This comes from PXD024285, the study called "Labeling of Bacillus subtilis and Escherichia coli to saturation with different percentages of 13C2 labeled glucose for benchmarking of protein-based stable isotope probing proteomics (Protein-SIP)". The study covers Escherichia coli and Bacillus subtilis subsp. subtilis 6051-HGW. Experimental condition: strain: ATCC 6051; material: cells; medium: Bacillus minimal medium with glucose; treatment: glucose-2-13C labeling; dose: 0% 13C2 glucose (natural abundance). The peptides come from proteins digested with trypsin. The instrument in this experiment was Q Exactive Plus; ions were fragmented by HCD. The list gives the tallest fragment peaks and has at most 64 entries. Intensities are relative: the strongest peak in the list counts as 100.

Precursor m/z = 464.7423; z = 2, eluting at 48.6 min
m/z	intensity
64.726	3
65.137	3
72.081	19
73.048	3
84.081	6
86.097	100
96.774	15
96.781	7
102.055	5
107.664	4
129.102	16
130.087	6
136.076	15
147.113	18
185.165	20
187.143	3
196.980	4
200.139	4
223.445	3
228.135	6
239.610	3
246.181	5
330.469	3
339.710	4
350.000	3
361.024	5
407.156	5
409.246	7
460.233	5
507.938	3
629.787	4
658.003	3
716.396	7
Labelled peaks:
147.113 → y1 +K
246.181 → y2 +V
409.246 → y3 +Y
228.135 → b2 +LN
129.102 → y1-H2O
130.087 → y1-NH3
200.139 → a2
407.156 → int NEY
72.081 → V immonium
84.081 → K-NH3 immonium
86.097 → L/I immonium
102.055 → E immonium
136.076 → Y immonium
Proposed peptide: LNEYYVK
How sure: 85%
Alternatives: something else (confidence 15%)
Mods: none
Calculated mass: 927.4702 Da
Error: -0.1 ppm
Intensity explained: 67%
Bond coverage: 4 of 6
Protein match: Uncharacterized protein YvyC (yvyC, P39737)
Residues: 66-72
Taxon: Bacillus subtilis
Precursor neutral mass: 927.470 Da
Order not shown by the fragments: L1-N2, E3-Y4